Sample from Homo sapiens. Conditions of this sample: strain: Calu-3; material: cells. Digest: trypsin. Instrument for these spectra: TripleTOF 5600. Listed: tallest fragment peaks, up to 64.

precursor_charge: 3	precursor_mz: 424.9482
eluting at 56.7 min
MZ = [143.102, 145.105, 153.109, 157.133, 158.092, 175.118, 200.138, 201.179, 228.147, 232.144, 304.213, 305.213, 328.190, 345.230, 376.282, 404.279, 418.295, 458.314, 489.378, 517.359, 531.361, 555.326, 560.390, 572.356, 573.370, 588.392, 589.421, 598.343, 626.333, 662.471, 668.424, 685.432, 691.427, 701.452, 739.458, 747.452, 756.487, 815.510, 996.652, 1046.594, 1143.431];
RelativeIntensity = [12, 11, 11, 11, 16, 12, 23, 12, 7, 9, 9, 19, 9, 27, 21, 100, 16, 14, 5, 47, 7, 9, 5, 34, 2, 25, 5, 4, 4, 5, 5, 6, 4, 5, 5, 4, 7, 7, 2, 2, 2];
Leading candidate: [iTRAQ8plex]-VLAINILGR
Estimated confidence: 99%
Formula: C51[13C]7H105N16[15N]O14
Theoretical neutral mass: 1271.8232 Da
Precursor error: -0.3 ppm
Explained intensity: 66%
Bond coverage: 8 of 8
Source protein: AP-1 complex subunit gamma-1 (AP1G1, O43747)
Residues: 307-315
Taxon: Homo sapiens
Neutral mass: 1271.823 Da
Order taken from the database: none
Peak labels:
b1 404.279
b2 517.359
y5 572.356
y3 345.230
b3 588.392
a1 376.282
cleaved tag 305.213
y1-NH3 158.092
y4 458.314
y1 175.118
y5-NH3 555.326
y2 232.144
y7 756.487
y6 685.432
a2 489.378
y7-NH3 739.458